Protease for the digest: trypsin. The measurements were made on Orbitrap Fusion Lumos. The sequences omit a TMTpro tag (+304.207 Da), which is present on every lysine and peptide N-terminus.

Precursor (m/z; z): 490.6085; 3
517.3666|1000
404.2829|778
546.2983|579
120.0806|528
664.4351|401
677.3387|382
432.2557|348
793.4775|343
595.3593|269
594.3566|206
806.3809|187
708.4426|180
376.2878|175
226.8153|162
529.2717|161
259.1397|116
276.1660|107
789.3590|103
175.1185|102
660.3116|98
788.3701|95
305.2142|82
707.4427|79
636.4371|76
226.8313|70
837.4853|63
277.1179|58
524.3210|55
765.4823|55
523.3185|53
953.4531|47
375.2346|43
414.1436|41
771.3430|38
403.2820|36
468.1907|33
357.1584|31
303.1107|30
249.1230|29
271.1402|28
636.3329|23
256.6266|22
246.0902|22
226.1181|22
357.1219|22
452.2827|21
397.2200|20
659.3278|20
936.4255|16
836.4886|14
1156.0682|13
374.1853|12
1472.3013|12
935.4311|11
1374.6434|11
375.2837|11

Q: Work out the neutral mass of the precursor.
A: Applying (m/z − 1.00728) × 3 yields 1468.804 Da.

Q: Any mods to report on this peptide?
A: None to report.

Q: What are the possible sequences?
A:
1. VLFEMNGVTR: firm

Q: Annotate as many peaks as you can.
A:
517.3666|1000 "b2+"
404.2829|778 "b1+"
546.2983|579 "y5+"
120.0806|528 "imm F"
664.4351|401 "b3+"
677.3387|382 "y6+"
432.2557|348 "y4+"
793.4775|343 "b4+"
595.3593|269 "n/a"
594.3566|206 "n/a"
806.3809|187 "y7+"
708.4426|180 "n/a"
376.2878|175 "a1+"
226.8153|162 "n/a"
529.2717|161 "y5-NH3+"
259.1397|116 "y2-NH3+"
276.1660|107 "y2+"
789.3590|103 "y7-NH3+"
175.1185|102 "y1+"
660.3116|98 "y6-NH3+"
788.3701|95 "y7-H2O+"
305.2142|82 "tag ion"
707.4427|79 "n/a"
636.4371|76 "a3+"
226.8313|70 "n/a"
837.4853|63 "n/a"
277.1179|58 "internal-FE"
524.3210|55 "n/a"
765.4823|55 "a4+"
523.3185|53 "n/a"
953.4531|47 "y8+"
375.2346|43 "y3+"
414.1436|41 "n/a"
771.3430|38 "n/a"
403.2820|36 "n/a"
468.1907|33 "n/a"
357.1584|31 "n/a"
303.1107|30 "internal-MNG"
249.1230|29 "internal-FE-CO"
271.1402|28 "internal-NGV"
636.3329|23 "n/a"
256.6266|22 "n/a"
246.0902|22 "internal-MN"
226.1181|22 "n/a"
357.1219|22 "n/a"
452.2827|21 "n/a"
397.2200|20 "n/a"
659.3278|20 "y6-H2O+"
936.4255|16 "y8-NH3+"
836.4886|14 "n/a"
1156.0682|13 "n/a"
374.1853|12 "n/a"
1472.3013|12 "n/a"
935.4311|11 "y8-H2O+"
1374.6434|11 "n/a"
375.2837|11 "n/a"

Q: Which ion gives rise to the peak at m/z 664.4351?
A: It is b3+ at m/z 664.4351: the first 3 residues (VLF), charge 1+.

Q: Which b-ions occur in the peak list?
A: b1, b2, b3 and b4.